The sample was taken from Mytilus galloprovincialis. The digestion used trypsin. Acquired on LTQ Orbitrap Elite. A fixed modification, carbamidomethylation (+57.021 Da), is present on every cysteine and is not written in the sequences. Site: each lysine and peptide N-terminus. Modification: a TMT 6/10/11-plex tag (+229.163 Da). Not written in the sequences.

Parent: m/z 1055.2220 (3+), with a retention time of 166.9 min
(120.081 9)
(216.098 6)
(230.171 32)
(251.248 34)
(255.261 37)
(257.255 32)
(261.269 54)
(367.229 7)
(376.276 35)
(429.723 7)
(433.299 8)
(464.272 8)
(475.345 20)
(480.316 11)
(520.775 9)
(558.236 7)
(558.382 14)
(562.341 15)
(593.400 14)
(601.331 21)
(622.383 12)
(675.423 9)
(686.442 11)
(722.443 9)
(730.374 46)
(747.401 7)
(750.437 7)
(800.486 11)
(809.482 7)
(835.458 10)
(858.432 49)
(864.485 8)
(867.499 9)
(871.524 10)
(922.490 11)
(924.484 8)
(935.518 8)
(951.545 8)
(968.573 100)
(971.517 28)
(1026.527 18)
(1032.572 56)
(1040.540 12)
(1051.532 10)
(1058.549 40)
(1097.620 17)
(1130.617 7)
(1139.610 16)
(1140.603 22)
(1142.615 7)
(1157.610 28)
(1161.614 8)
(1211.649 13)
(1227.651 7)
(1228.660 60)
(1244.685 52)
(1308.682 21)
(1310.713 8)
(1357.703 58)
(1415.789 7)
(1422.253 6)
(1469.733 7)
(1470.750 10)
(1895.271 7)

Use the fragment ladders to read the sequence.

With m/z 1055.2220 and charge 3+, the precursor has a neutral mass of 3162.644 Da.

Reading the y ions from the C-terminus, with water plus a proton (19.018) as the start:
y1 376.276: +357.258 = K(+229.16)
y2 475.345: +99.069 = V
y3 622.383: +147.038 = M(+15.99)
y4 750.437: +128.054 = Q
y5 864.485: +114.048 = N
y6 935.518: +71.033 = A
y7 1032.572: +97.054 = P
y8 1161.614: +129.042 = E
y9 1308.682: +147.068 = F
Last y -> MH+ (whole peptide): 1854.97 = residues left unassigned

b series, N-terminal residue first, counted from a proton (1.007):
b2 464.272: +463.265 = perhaps A + Y, or F + S, or H + P, after taking off the terminal +229.16 (order unknown)
b3 601.331: +137.059 = H
b4 730.374: +129.043 = E
b5 858.432: +128.058 = Q
b6 971.517: +113.085 = L/I
b7 1058.549: +87.032 = S
b8 1157.610: +99.061 = V
b9 1228.660: +71.050 = A
b10 1357.703: +129.043 = E

Between the cleavages of b 1357.703 and y 1308.682, by the precursor mass: 498.27 = residues left unassigned

Putting the steps together: (463.265 Da)HEQLSVAE(498.27 Da)FEPANQM(ox)VK. This is not a full sequence. L is written for L/I.

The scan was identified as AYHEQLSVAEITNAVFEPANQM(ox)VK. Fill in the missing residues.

(tmt)-AY weighs 463.263, for the gap of 463.265.
ITNAV weighs 498.280, for the gap of 498.27.
Total: 3162.643 Da calculated, 3162.644 Da from the precursor.

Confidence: high
Assignments:
m/z 376.276: y1 +K
m/z 475.345: y2 +V
m/z 622.383: y3 +M(ox)
m/z 750.437: y4 +Q
m/z 864.485: y5 +N
m/z 935.518: y6 +A
m/z 1032.572: y7 +P
m/z 1161.614: y8 +E
m/z 1308.682: y9 +F
m/z 464.272: b2 +AY
m/z 601.331: b3 +H
m/z 730.374: b4 +E
m/z 858.432: b5 +Q
m/z 429.723: b5²⁺
m/z 971.517: b6 +L
m/z 1058.549: b7 +S
m/z 1157.610: b8 +V
m/z 1228.660: b9 +A
m/z 1357.703: b10 +E
m/z 558.382: y3-CH4SO
m/z 686.442: y4-CH4SO
m/z 800.486: y5-CH4SO
m/z 871.524: y6-CH4SO
m/z 968.573: y7-CH4SO
m/z 1097.620: y8-CH4SO
m/z 1244.685: y9-CH4SO
m/z 1040.540: b7-H2O
m/z 520.775: b7-H2O²⁺
m/z 1139.610: b8-H2O
m/z 1140.603: b8-NH3
m/z 216.098: int. TN
m/z 558.236: int. PANQM(ox)
m/z 120.081: imm. F
m/z 230.171: tag ion